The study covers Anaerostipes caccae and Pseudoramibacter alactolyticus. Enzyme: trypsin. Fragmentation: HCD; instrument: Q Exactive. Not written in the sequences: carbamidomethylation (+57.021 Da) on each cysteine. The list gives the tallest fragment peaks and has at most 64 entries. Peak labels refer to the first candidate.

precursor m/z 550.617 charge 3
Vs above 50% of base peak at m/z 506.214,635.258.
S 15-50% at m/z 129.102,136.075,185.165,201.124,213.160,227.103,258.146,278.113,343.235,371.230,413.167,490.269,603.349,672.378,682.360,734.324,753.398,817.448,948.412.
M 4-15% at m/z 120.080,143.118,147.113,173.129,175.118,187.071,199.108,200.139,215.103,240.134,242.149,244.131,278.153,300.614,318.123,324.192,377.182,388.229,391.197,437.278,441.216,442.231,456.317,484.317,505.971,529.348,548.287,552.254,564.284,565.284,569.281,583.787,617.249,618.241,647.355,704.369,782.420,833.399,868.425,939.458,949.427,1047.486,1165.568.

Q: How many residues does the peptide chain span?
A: It has 14 residues.

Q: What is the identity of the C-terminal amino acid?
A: R = arginine.

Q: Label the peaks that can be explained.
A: y5 (635.258), y4 (506.214), y6 (734.324), b5 (603.349), y8 (948.412), imm. Y (136.075), a2 (185.165), b4 (490.269), internal YN (278.113), b7 (817.448), b2 (213.160), y1 (175.118), y5-H2O (617.249), y7 (833.399), internal VYN (377.182), internal EG (187.071), internal YNL (391.197), internal NLVD (442.231), y9 (1047.486), internal VD (215.103), y5-NH3 (618.241), y2-NH3 (318.123)

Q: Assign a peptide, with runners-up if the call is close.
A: IVYNLVDVVEGNCR
Posterior probability: 99%
Probable co-eluting peptide: LSGIIPEADAIQYMK, charge 3, m/z 550.29; its peaks: y1 (147.113), b2 (201.124), b3 (258.146), y2 (278.153), b4 (371.230), y3 (441.216), b5 (484.317), y5 (682.360), y6 (753.398), y7 (868.425), y8 (939.458)